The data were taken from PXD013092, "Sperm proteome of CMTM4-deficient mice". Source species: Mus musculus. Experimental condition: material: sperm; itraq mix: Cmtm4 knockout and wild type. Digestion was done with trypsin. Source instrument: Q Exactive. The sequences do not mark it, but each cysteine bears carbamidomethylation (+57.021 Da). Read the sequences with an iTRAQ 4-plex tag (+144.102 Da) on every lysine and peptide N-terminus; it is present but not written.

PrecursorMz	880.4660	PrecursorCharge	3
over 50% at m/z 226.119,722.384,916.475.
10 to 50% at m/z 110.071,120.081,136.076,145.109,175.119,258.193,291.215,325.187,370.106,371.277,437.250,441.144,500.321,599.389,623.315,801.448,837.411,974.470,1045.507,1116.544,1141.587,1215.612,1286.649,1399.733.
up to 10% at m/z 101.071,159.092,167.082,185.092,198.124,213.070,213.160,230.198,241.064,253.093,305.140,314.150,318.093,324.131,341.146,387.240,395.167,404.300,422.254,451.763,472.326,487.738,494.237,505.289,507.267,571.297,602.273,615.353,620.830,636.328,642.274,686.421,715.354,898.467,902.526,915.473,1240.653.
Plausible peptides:
1. LLEVSDDPQVLAVAAHDVGEYVR, 99%
Modifications: only the fixed ones | Source protein: V-type proton ATPase subunit H (Atp6v1h, Q8BVE3) | Position in protein: 397-419 | Organism: Mus musculus | Order not shown by the fragments: P8-Q9, G19-E20, Y21-V22
Labelled peaks: 175.12 (y1 +R), 437.25 (y3 +YV), 623.32 (y5 +GE), 722.38 (y6 +V), 837.41 (y7 +D), 974.47 (y8 +H), 487.74 (y8++), 1045.51 (y9 +A), 1116.54 (y10 +A), 1215.61 (y11 +V), 1286.65 (y12 +A), 1399.73 (y13 +L), 258.19 (b1 +L), 371.28 (b2 +L), 500.32 (b3 +E), 599.39 (b4 +V), 686.42 (b5 +S), 801.45 (b6 +D), 916.48 (b7 +D), 1141.59 (b9 +PQ), 1240.65 (b10 +V), 898.47 (b7-H2O), 230.20 (a1), 472.33 (a3), 198.12 (int PQ-CO), 213.16 (int VL), 226.12 (int PQ), 253.09 (int HD), 318.09 (int SDD), 324.13 (int AHD), 325.19 (int PQV), 341.15 (int DPQ), 395.17 (int AAHD), 101.07 (imm(Q)), 110.07 (imm(H)), 136.08 (imm(Y)), 145.11 (intact tag)